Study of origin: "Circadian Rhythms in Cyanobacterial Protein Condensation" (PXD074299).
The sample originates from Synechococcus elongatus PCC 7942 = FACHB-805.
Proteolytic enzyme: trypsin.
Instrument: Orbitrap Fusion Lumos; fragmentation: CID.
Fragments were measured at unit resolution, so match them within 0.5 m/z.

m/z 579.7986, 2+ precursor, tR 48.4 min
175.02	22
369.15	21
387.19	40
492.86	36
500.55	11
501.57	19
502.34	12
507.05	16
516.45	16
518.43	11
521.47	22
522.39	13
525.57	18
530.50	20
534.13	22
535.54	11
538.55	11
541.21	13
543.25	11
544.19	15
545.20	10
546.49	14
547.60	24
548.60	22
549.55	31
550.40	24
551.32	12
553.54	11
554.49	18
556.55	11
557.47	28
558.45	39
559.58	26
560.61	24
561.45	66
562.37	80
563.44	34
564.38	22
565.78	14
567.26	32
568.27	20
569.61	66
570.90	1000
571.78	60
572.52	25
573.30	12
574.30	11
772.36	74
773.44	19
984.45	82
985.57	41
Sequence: [+229.1629]-RC[+57.0215]PEPDR
Estimated confidence: 90%
Elemental formula: C44[13C]4H80N15[15N]O15S
Theoretical neutral mass: 1157.5814 Da
Mass error: +1.0 ppm
Share of listed intensity explained: 56%
Cleavages seen: 2 of 6
Protein: Creatininase (Synpcc7942_0665, Q31QH2)
Location: 132-138
Order not shown by the fragments: R1-E4, P5-D6
Marked peaks: 175.02 -> y1, 387.19 -> y3, 772.36 -> b4, 984.45 -> b6, 369.15 -> y3-H2O, 570.90 -> precursor-H2O++, 773.44 -> b4 M+1, 985.57 -> b6 M+1